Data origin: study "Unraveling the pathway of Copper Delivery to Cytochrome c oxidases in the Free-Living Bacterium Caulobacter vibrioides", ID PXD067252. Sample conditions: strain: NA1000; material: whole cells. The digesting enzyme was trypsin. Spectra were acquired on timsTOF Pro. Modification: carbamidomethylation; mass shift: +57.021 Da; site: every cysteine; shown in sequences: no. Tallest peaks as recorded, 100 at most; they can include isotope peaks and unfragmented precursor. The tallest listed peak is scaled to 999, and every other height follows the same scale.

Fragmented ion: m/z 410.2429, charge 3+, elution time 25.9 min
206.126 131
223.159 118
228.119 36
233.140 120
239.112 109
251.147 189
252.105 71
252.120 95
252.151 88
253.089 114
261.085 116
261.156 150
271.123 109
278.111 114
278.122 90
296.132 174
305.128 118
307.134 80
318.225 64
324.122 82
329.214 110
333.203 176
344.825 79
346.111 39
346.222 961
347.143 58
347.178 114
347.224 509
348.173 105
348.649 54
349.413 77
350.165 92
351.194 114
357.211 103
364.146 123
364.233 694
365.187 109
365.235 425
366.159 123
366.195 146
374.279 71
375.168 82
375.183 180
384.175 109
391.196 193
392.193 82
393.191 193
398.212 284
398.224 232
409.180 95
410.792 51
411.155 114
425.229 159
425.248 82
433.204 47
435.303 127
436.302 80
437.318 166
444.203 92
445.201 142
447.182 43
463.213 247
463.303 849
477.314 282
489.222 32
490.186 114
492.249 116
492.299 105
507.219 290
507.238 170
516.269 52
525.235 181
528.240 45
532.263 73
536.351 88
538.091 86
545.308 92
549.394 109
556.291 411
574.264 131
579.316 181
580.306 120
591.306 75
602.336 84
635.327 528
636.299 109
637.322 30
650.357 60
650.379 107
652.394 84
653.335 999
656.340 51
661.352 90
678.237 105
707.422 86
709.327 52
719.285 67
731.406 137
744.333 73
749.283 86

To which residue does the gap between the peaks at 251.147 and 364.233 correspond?
The gap amounts to 113.086; the matching residue is leucine or isoleucine (L/I) at residue mass 113.084.

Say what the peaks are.
261.156 = y2, 398.212 = y3, 556.291 = y5, 653.335 = y6, 251.147 = b2, 364.233 = b3, 463.303 = b4, 635.327 = y6-H2O, 636.299 = y6-NH3, 233.140 = b2-H2O, 346.222 = b3-H2O, 223.159 = a2, 278.122 = internal GTH-H2O, 296.132 = internal GTH, 347.224 = b3-H2O M+1

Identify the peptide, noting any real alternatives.
HLLVLPGTHNK
Assignment confidence: very strong

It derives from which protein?
2-dehydro-3-deoxygalactonokinase (CCNA_00826, A0A0H3C6M3), residues 142 to 152.